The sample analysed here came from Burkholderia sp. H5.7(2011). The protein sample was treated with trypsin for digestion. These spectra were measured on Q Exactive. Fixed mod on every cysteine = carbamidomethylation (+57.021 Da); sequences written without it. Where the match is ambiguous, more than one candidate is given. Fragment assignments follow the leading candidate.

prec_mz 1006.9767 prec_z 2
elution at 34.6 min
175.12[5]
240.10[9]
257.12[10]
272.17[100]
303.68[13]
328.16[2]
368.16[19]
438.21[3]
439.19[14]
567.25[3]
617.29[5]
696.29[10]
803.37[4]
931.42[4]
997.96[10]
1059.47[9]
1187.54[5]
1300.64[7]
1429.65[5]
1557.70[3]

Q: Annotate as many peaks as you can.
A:
ion	m/z
y2	272.17
b3-NH3	368.16
b4-NH3	439.19
precursor-H2O++	997.96
b2	257.12
b6-NH3	696.29
y8	1059.47
b2-NH3	240.10
y10	1300.64
y9	1187.54
y5	617.29
y1	175.12
y11	1429.65
y7	931.42
y6	803.37
b5-NH3	567.25
b4-H2O	438.21
internal QQA	328.16

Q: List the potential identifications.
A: QQQAQELQQQWETDPR, probability 0.99

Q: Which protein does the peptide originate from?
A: Isocitrate lyase (aceA, A0AA88Z6A3, Burkholderia cepacia), residues 4 to 19.

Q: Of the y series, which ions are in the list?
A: y1, y2, y5, y6, y7, y8, y9, y10 and y11.

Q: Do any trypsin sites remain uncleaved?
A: No missed sites.